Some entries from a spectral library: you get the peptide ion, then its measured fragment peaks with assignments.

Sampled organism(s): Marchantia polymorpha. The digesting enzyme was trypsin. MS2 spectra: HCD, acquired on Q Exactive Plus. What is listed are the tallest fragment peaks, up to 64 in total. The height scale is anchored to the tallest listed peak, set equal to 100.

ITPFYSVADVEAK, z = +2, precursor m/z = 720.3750
101.071 9
102.055 7 Imm-E
118.069 22
120.081 24 Imm-F
129.102 30 y1-H2O+
130.086 8 y1-NH3+
136.075 47 Imm-Y
141.102 7
142.122 12
147.112 22 y1+
169.097 7
175.119 17
186.124 32
187.144 39 a2+
214.118 16
215.138 30 b2+
217.133 94 PF-CO internal
218.151 19 y2+
219.113 17
226.118 14
230.081 76
245.128 79 PF internal
274.123 11
283.142 7
311.105 22
329.181 7 y3-H2O+
340.160 12
347.191 7 y3+
408.191 20 PFY internal
446.261 14 y4+
477.209 8
478.194 7
495.223 10 PFYS internal
561.287 13 y5+
564.825 12
576.281 9
604.303 6
613.308 80 y11++
632.323 32 y6+
663.832 8 y12++
731.394 20 y7+
749.380 7
750.387 8
751.349 15
780.353 11
789.492 11
810.443 7
818.424 64 y8+
864.425 22
882.428 10
903.535 11
917.931 9
963.484 9 y9-H2O+
974.484 10
981.486 100 y9+
997.470 7
1008.462 7
1068.502 8
1092.531 10
1128.611 51
1129.628 23
1135.558 12
1225.605 37 y11+
1248.636 12
Reliability: firm

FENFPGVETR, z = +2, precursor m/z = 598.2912
101.071 4
102.055 2 Imm-E
120.081 57 Imm-F
129.066 2
129.102 3
130.065 2
130.086 3
131.117 2
136.076 8
143.117 2
147.112 4
159.091 6
170.059 2
175.119 7 y1+
183.149 6
186.090 4
201.123 3
203.066 2
211.143 2
214.118 3
216.100 3
217.098 2
233.128 3
234.123 15 NF-CO internal
242.148 2
244.092 7 EN internal
249.123 29 a2+
254.149 2 PGV internal
255.144 2
261.122 2
262.118 4 NF internal
276.166 13 y2+
277.117 30 b2+
316.128 4
329.148 3
329.679 11 y6++
373.150 3 b3-H2O+
383.191 2 PGVE internal
391.160 29 b3+
405.209 4 y3+
420.220 2
493.207 3
497.779 7
510.234 5 a4+
516.752 7
534.249 2
538.228 3 b4+
561.298 10 y5+
641.324 4 y6-NH3+
658.350 100 y6+
681.321 7
805.419 14 y7+
822.359 9
838.374 3
867.400 5
879.473 2
902.435 4 y8-NH3+
919.460 30 y8+
935.435 4
982.419 5
1031.474 2 y9-NH3+
1048.493 4
1059.476 4
1096.461 2
Reliability: firm

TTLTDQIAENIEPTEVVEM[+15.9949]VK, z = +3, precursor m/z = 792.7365
102.055 20 Imm-E
120.081 57
129.102 25 y1-H2O+
130.086 14 y1-NH3+
136.076 20
147.112 24 y1+
171.112 10
173.128 9
175.119 12
199.107 12
200.139 9
201.086 12
201.122 8
203.102 13 b2+
223.107 100
228.134 9
244.092 12
248.160 9
251.101 25
298.176 8 b3-H2O+
308.123 31
315.129 8 AEN internal
328.148 8 EPT internal
357.173 9 DQI internal
379.161 8
393.215 11 y3+
427.217 11 PTEV internal
503.281 9
522.257 15 y4+
524.272 52 y9++
621.327 25 y5+
642.309 11 b6-H2O+
660.315 12 b6+
709.010 12
720.399 18 y6+
737.378 8
755.385 10 b7-H2O+
763.025 9
766.337 8
773.393 12
849.435 11 y7+
869.412 10
877.906 12
885.425 10
950.480 11 y8+
955.470 8 b9-H2O+
962.469 9
962.961 32
973.474 11 b9+
983.545 33
984.531 8
998.472 28
1025.475 8
1029.518 8 y9-H2O+
1033.990 9
1047.535 97 y9+
1053.494 10
1062.510 42
1069.520 9 b10-H2O+
1087.514 14 b10+
1133.505 9
1176.577 20 y10+
1177.564 9
1200.585 9
Reliability: firm

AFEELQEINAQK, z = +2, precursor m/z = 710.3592
101.071 16 Imm-Q
102.055 8 Imm-E
112.076 4
120.081 61 Imm-F
129.102 10 y1-H2O+
130.086 9 y1-NH3+
136.076 7
145.097 4
147.112 17 y1+
173.092 4
175.119 6
185.128 5
185.165 26
186.087 4 NA internal
191.117 100 a2+
200.103 5 AQ internal
213.159 15
219.112 70 b2+
228.134 8 IN internal
231.097 5 EE-CO internal
241.080 7 EE-H2O internal
242.149 7 LQ internal
243.133 4 EL internal
249.122 6 FE-CO internal
257.160 4 y2-H2O+
258.107 6 QE internal
258.144 9 y2-NH3+
259.092 24 EE internal
275.170 8 y2+
277.118 14 FE internal
313.186 16
346.208 15 y3+
348.155 24 b3+
353.181 4 ELQ-H2O internal
354.165 10 EEL-H2O internal
371.192 13 ELQ internal
372.174 6 EEL internal
406.158 10 FEE internal
412.254 4
443.229 7 y4-NH3+
449.202 4 a4+
460.250 36 y4+
477.197 20 b4+
482.222 4
539.245 5
573.335 22 y5+
590.282 6 b5+
684.350 4
702.378 33 y6+
812.419 5 y7-H2O+
813.410 22 y7-NH3+
830.435 38 y7+
907.413 8
926.478 4
943.520 29 y8+
975.484 5
1035.476 9
1055.529 5 y9-NH3+
1072.559 20 y9+
1106.507 7
1183.577 4
1184.572 5 y10-NH3+
1201.606 17 y10+
1207.554 24
Reliability: firm